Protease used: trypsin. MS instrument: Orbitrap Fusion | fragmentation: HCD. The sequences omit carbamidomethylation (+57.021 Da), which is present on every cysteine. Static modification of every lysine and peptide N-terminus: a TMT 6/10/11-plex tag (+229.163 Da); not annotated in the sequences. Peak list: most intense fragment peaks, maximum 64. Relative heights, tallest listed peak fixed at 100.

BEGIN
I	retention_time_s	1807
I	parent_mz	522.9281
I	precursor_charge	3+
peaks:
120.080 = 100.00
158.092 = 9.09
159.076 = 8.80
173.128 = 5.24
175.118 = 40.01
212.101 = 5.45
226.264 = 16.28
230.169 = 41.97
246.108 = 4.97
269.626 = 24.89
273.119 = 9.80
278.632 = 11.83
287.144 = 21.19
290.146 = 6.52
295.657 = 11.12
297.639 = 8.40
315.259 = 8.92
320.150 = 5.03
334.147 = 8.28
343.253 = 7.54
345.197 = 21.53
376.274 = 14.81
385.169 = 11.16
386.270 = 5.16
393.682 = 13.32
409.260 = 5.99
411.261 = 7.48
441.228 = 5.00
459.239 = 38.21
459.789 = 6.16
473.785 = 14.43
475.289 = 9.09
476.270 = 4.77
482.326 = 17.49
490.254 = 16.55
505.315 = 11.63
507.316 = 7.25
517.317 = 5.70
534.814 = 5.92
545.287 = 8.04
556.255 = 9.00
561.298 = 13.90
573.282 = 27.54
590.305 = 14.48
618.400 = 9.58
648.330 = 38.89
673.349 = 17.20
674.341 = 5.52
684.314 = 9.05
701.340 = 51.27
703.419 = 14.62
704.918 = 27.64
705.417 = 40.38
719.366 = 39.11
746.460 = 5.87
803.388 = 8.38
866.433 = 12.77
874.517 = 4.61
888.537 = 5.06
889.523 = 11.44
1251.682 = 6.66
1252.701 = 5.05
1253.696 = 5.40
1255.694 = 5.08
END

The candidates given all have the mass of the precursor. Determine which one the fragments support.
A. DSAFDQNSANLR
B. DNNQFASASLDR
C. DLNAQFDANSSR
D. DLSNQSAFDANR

Answer: B, DNNQFASASLDR.

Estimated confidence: high
Peak identities:
ion	m/z
F immonium	120.080
y1-NH3	158.092
internal-AS	159.076
y1	175.118
tag ion	230.169
internal-SAS	246.108
y2-NH3	273.119
y2	290.146
b1	345.197
b2-H2O	441.228
b2	459.239
a3	545.287
b3-NH3	556.255
y5	561.298
b3	573.282
y6	648.330
a4	673.349
b4-NH3	684.314
b4	701.340
y7	719.366
y8	866.433